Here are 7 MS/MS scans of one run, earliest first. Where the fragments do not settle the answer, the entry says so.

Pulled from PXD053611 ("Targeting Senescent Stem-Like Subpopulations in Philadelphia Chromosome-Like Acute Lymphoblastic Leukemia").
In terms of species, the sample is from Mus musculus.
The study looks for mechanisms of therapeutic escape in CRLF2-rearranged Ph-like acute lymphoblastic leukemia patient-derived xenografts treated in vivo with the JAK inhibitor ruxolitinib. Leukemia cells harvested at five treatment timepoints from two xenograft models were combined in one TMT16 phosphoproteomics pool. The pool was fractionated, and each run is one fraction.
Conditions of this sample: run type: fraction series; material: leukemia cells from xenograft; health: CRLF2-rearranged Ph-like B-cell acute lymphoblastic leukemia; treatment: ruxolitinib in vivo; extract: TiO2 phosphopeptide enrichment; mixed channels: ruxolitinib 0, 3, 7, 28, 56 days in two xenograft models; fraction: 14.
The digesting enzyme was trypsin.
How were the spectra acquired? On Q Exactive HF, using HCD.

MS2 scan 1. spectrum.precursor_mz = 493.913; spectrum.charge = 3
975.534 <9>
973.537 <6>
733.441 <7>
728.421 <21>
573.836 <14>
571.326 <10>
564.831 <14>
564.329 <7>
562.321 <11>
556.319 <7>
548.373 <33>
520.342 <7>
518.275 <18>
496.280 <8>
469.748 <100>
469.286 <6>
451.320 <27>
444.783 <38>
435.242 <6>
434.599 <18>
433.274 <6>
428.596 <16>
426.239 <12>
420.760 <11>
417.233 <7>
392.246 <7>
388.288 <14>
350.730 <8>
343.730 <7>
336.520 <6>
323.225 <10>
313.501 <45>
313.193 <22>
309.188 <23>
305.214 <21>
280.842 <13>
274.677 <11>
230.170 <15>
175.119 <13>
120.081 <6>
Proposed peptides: {"(tmtpro)-SRS(ph)ESSERR with an M+2 precursor": "20%", "(tmtpro)-SRSESS(ph)ERR with an M+2 precursor": "5%", "(tmtpro)-SRSES(ph)SERR with an M+2 precursor": "5%"}
Positional isomers that this scan does not fully resolve.
Annotation, assuming the first:
- y(1), 175.119
- b(1), 392.246
- b(2)^2, 274.677
- b(3)-H3PO4^2, 309.188
- b(5)-H3PO4^2, 417.233
- intact tag, 305.214

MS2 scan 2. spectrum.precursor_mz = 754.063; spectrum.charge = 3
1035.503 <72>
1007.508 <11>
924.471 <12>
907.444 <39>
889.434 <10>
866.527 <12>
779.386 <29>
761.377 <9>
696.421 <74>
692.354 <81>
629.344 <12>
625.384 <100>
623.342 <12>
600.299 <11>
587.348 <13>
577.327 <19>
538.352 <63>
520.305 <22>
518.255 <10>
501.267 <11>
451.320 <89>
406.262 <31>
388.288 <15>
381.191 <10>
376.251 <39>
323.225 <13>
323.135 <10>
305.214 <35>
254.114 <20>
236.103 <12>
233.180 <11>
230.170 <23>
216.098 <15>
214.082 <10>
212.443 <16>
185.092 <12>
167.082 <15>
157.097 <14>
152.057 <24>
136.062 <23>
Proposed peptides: {"(tmtpro)-EEESAGGT(ph)K(tmtpro)GSSK(tmtpro) with an M+1 precursor": "35%", "(tmtpro)-EEESAGGTK(tmtpro)GS(ph)SK(tmtpro) with an M+1 precursor": "25%", "(tmtpro)-EEES(ph)AGGTK(tmtpro)GSSK(tmtpro) with an M+1 precursor": "5%"}
Positional isomers that this scan does not fully resolve.
Annotation, assuming the first:
- y(1), 451.320
- y(2), 538.352
- y(3), 625.384
- b(3), 692.354
- b(4), 779.386
- b(6), 907.444
- b(4)-H2O, 761.377
- b(6)-H2O, 889.434
- a(1), 406.262
- int SAG, 216.098
- intact tag, 305.214

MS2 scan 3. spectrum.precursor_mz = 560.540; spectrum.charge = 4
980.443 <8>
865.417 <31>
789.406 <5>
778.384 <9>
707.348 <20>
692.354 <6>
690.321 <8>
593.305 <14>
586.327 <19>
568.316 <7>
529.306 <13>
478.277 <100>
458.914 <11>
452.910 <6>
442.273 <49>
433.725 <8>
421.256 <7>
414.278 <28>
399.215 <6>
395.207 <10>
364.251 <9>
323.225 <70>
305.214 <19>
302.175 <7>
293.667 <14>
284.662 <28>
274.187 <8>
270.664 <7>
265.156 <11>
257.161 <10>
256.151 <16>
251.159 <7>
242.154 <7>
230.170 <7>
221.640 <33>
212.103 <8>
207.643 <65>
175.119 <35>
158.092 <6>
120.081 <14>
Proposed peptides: {"(tmtpro)-HSGTSK(tmtpro)SSSLPS(ph)YGR": "15%", "(tmtpro)-HSGTSK(tmtpro)SS(ph)SLPSYGR": "10%", "(tmtpro)-HSGTSK(tmtpro)SSS(ph)LPSYGR": "10%", "(tmtpro)-HSGTSK(tmtpro)S(ph)SSLPSYGR": "10%"}
Positional isomers that this scan does not fully resolve.
Annotation, assuming the first:
- y(1), 175.119
- y(3), 395.207
- b(1), 442.273
- b(1)^2, 221.640
- b(2), 529.306
- b(2)^2, 265.156
- b(3), 586.327
- b(3)^2, 293.667
- y(1)-NH3, 158.092
- b(2)-H2O^2, 256.151
- b(3)-H2O, 568.316
- b(3)-H2O^2, 284.662
- a(1), 414.278
- intact tag, 305.214

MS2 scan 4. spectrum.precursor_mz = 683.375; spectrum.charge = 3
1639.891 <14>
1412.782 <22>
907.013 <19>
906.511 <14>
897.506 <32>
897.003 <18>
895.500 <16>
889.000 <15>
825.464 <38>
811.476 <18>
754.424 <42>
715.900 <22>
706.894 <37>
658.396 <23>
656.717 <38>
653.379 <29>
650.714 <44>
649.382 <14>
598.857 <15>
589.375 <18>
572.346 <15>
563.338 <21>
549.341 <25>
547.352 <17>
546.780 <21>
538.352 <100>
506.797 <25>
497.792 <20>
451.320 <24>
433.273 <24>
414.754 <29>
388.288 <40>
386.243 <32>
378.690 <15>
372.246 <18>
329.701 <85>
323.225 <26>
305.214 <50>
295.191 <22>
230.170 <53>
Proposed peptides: no confident match

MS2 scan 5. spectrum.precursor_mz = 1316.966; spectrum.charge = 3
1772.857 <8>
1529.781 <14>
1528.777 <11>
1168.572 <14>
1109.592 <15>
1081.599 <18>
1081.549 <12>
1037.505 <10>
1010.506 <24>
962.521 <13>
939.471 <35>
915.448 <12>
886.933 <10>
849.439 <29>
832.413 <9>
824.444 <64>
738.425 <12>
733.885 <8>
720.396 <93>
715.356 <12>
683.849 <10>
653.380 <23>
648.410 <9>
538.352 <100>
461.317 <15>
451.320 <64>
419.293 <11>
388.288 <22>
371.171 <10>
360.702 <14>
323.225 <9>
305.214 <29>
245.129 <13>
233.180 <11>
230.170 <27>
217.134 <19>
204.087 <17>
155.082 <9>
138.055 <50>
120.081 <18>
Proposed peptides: {"VFSDIIYTVASC(cam)TENEASRYGRFLC(cam)C(cam)MLETVTR": "60%"}
Annotation:
- y(7), 849.439
- b(8), 939.471
- b(10), 1109.592
- y(7)-NH3, 832.413
- a(10), 1081.599
- imm. F, 120.081

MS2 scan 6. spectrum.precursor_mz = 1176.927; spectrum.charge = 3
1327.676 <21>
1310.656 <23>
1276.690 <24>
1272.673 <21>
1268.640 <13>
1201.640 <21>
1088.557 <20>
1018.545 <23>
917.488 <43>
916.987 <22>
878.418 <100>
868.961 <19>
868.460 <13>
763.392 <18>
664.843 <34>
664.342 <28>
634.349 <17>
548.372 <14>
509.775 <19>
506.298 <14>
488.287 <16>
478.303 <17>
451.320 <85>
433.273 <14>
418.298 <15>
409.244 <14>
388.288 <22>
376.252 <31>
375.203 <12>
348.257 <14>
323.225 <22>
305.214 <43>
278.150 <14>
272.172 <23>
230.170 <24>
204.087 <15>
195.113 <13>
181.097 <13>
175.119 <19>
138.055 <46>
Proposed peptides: {"(tmtpro)-AGT(ph)NMMMVGVHGPK(tmtpro)TPC(cam)EEVYVK(tmtpro) with an M+1 precursor": "15%", "(tmtpro)-S(ph)C(cam)NRMSSHTETSSFLQTLTGRLPTK(tmtpro) with an M+1 precursor": "10%", "(tmtpro)-AGTNMMMVGVHGPK(tmtpro)T(ph)PC(cam)EEVYVK(tmtpro) with an M+1 precursor": "5%"}
Annotation, assuming the first:
- y(1), 451.320
- y(8)^2, 664.342
- b(1), 376.252
- b(2), 433.273
- y(8)-NH3, 1310.656
- a(1), 348.257
- intact tag, 305.214
- y(8)^2 iso1, 664.843

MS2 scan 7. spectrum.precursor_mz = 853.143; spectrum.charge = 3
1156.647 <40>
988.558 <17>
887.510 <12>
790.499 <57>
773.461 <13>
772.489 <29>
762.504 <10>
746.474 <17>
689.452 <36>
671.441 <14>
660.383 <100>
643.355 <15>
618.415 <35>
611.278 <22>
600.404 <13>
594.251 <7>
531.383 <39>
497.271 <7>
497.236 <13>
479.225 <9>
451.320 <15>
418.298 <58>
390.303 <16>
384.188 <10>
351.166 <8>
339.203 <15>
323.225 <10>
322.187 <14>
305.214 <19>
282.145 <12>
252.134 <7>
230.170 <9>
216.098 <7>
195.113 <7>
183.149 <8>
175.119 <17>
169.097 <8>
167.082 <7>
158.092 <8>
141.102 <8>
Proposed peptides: {"(tmtpro)-LLSATPPSSQNPATNIPLQFR with an M+1 precursor": "98%"}
Formula: C108[13C]7H187N29[15N]2O34 | Theoretical neutral mass: 2555.4032 Da | Explained intensity: 87% | Bond coverage: 12 of 20 | Order not shown by the fragments: P6-N11, P12-A13, P17-Q19
Annotation:
- y(1), 175.119
- y(2), 322.187
- y(5), 660.383
- y(6), 773.461
- y(7), 887.510
- y(8), 988.558
- y(10), 1156.647
- b(1), 418.298
- b(2), 531.383
- b(3), 618.415
- b(4), 689.452
- b(5), 790.499
- y(1)-NH3, 158.092
- y(5)-NH3, 643.355
- b(3)-H2O, 600.404
- b(4)-H2O, 671.441
- b(5)-H2O, 772.489
- a(1), 390.303
- a(5), 762.504
- int PA-CO, 141.102
- int PA, 169.097
- int PP, 195.113
- int SQ, 216.098
- int PPS, 282.145
- int PLQ, 339.203
- int NPAT, 384.188
- int PPSSQ, 497.236
- int PATNI, 497.271
- int PPSSQN, 611.278
- intact tag, 305.214